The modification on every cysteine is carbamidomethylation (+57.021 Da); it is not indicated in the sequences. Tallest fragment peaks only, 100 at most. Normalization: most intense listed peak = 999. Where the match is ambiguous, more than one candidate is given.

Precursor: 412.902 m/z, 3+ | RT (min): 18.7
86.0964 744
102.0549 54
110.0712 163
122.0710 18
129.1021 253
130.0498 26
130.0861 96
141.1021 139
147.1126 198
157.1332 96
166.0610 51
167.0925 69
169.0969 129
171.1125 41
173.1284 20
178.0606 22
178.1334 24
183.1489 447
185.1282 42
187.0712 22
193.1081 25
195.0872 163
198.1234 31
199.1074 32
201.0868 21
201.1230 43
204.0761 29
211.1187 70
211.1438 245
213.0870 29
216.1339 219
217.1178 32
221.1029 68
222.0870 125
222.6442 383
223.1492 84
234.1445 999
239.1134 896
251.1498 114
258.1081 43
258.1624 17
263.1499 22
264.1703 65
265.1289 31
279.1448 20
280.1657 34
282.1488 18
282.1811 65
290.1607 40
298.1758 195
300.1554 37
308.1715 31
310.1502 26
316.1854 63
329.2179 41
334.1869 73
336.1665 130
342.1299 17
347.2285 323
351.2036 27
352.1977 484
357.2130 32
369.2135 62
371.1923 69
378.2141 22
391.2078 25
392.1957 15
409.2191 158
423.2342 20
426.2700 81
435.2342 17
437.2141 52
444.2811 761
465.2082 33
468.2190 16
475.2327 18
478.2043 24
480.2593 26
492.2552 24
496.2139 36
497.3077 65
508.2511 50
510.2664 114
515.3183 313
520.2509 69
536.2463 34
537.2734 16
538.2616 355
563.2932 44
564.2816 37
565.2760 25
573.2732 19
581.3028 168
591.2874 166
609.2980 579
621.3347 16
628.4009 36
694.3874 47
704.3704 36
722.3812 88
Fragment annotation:
| m/z | ion |
|---|---|
| 147.1126 | y(1)+ |
| 234.1445 | y(2)+ |
| 347.2285 | y(3)+ |
| 444.2811 | y(4)+ |
| 222.6442 | y(4)++ |
| 515.3183 | y(5)+ |
| 258.1624 | y(5)++ |
| 628.4009 | y(6)+ |
| 239.1134 | b(2)+ |
| 352.1977 | b(3)+ |
| 409.2191 | b(4)+ |
| 538.2616 | b(5)+ |
| 609.2980 | b(6)+ |
| 722.3812 | b(7)+ |
| 129.1021 | y(1)-H2O+ |
| 130.0861 | y(1)-NH3+ |
| 216.1339 | y(2)-H2O+ |
| 217.1178 | y(2)-NH3+ |
| 329.2179 | y(3)-H2O+ |
| 426.2700 | y(4)-H2O+ |
| 497.3077 | y(5)-H2O+ |
| 221.1029 | b(2)-H2O+ |
| 334.1869 | b(3)-H2O+ |
| 391.2078 | b(4)-H2O+ |
| 520.2509 | b(5)-H2O+ |
| 591.2874 | b(6)-H2O+ |
| 704.3704 | b(7)-H2O+ |
| 211.1187 | a(2)+ |
| 510.2664 | a(5)+ |
| 581.3028 | a(6)+ |
| 694.3874 | a(7)+ |
| 141.1021 | int AP-CO |
| 157.1332 | int AL-CO |
| 169.0969 | int AP |
| 171.1125 | int LG |
| 173.1284 | int LS-CO |
| 183.1489 | int PL-CO |
| 185.1282 | int AL |
| 187.0712 | int GE |
| 201.0868 | int EA |
| 201.1230 | int LS |
| 211.1438 | int PL |
| 251.1498 | int HL |
| 258.1081 | int GEA |
| 280.1657 | int PLS-H2O |
| 282.1811 | int LAP |
| 298.1758 | int PLS |
| 300.1554 | int LGE |
| 308.1715 | int HLG |
| 369.2135 | int APLS |
| 371.1923 | int LGEA |
| 437.2141 | int HLGE |
| 86.0964 | imm. L/I |
| 102.0549 | imm. E |
| 110.0712 | imm. H |
Peptide matches:
  THLGEALAPLSK: firm
Theoretical neutral mass: 1235.6874 Da; Intensity explained: 86%; Cleavages seen: 10 of 11; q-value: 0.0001; Taxon: Homo sapiens; Observed mass: 1235.684 Da; Residues whose order the peaks leave open: T1-H2

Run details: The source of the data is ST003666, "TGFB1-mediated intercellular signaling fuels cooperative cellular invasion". The sample was obtained from Homo sapiens. Conditioned media from leader and follower cultures; label-free LC-MS/MS proteomics on Orbitrap Fusion Lumos, searched against human UniProtKB/Swiss-Prot. The protease here was trypsin. How were the spectra acquired? On Thermo Orbitrap Fusion Lumos Tribrid, using HCD.